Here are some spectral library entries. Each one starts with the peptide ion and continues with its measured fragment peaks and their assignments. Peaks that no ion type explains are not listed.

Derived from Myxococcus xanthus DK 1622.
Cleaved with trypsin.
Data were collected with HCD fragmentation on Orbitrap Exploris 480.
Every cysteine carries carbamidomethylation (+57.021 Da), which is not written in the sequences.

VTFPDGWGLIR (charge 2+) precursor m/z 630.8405
```text
288.204 25 <y2+>
330.182 162 <b3-H2O+>
448.244 29 <y8-H2O++>
456.186 20 <PDGW internal>
457.249 585 <y8++>
458.310 92 <y4+>
530.783 367 <y9++>
644.391 48 <y5+>
701.410 264 <y6+>
816.437 228 <y7+>
895.481 23 <y8-H2O+>
913.489 999 <y8+>
1060.556 233 <y9+>
```
Estimated confidence: 99%

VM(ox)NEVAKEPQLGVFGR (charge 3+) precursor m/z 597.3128
```text
343.161 210 <NEV internal>
361.155 105 <b3+>
379.209 228 <y3+>
428.250 103 <EVAK internal>
437.252 321 <y8++>
490.197 197 <b4+>
535.301 783 <y5+>
565.823 164 <y10++>
575.983 188 <parent-CH4SO+++>
648.383 461 <y6+>
650.873 268 <y12++>
715.394 144 <y13++>
763.907 125 <y14-NH3++>
772.416 782 <y14++>
776.441 113 <y7+>
845.935 209 <y15++>
873.494 999 <y8+>
917.445 177 <b8+>
1002.537 360 <y9+>
1130.637 119 <y10+>
1201.680 158 <y11+>
```
Estimated confidence: 99%

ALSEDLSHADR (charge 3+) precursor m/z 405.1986
```text
290.147 68 <y2+>
332.109 326 <SED internal>
349.682 107 <y6++>
361.185 147 <y3+>
407.194 255 <y7++>
418.206 100 <b8-H2O++>
462.717 164 <b9++>
471.718 181 <y8++>
498.240 233 <y4+>
506.228 125 <y9-H2O++>
515.234 999 <y9++>
520.229 88 <b10++>
585.274 519 <y5+>
611.295 70 <b6-H2O+>
698.356 274 <y6+>
813.386 401 <y7+>
```
Estimated confidence: 99%

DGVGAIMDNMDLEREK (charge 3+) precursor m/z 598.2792
```text
272.124 112 <b3+>
432.256 65 <y3+>
517.753 96 <y8++>
561.291 57 <y4+>
575.262 78 <y9++>
592.279 54 <parent-H2O+++>
640.785 310 <y10++>
674.387 126 <y5+>
697.326 292 <y11++>
732.846 138 <y12++>
752.851 48 <y13-NH3++>
761.356 999 <y13++>
789.409 143 <y6+>
810.901 44 <y14++>
920.452 86 <y7+>
1034.500 125 <y8+>
1132.501 47 <y9-NH3+>
1149.524 229 <y9+>
1280.558 177 <y10+>
```
Estimated confidence: 99%

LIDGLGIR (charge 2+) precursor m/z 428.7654
```text
286.141 16 <IDG internal>
343.161 19 <DGLG internal>
345.225 73 <y3+>
515.330 279 <y5+>
612.349 18 <y6-H2O+>
613.335 20 <y6-NH3+>
630.357 999 <y6+>
743.443 158 <y7+>
```
Estimated confidence: 99%